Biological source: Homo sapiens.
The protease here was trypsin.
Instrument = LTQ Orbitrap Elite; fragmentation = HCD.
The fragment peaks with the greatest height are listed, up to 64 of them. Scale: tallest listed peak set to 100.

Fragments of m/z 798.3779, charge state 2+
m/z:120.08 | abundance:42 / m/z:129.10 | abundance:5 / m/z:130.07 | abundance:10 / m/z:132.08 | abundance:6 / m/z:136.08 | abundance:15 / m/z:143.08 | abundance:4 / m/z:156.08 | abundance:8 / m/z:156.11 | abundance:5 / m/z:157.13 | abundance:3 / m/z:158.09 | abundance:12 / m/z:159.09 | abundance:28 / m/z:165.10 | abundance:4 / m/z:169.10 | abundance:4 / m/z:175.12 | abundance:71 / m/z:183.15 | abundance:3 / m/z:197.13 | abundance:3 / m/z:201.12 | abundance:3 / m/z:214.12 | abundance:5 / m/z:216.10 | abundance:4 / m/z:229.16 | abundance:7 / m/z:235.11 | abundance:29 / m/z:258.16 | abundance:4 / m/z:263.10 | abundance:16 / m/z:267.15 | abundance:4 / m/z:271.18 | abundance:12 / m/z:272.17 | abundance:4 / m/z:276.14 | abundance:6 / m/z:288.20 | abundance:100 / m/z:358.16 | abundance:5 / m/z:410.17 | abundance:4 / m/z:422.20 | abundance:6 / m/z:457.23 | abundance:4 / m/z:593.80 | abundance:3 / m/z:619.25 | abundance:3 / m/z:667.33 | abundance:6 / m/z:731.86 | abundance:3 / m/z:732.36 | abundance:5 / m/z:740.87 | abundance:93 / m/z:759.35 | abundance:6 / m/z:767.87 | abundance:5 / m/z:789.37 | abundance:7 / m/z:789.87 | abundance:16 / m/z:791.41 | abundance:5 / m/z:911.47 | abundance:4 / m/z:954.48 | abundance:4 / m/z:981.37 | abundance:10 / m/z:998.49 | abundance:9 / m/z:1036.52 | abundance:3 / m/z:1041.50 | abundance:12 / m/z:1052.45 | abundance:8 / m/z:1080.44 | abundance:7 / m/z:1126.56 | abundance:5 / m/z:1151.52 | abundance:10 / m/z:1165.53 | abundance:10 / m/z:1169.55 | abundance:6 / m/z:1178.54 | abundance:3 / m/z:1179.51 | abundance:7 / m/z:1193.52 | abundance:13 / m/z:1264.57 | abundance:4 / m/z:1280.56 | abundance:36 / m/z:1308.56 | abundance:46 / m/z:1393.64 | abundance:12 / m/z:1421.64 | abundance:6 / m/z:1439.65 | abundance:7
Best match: no confident match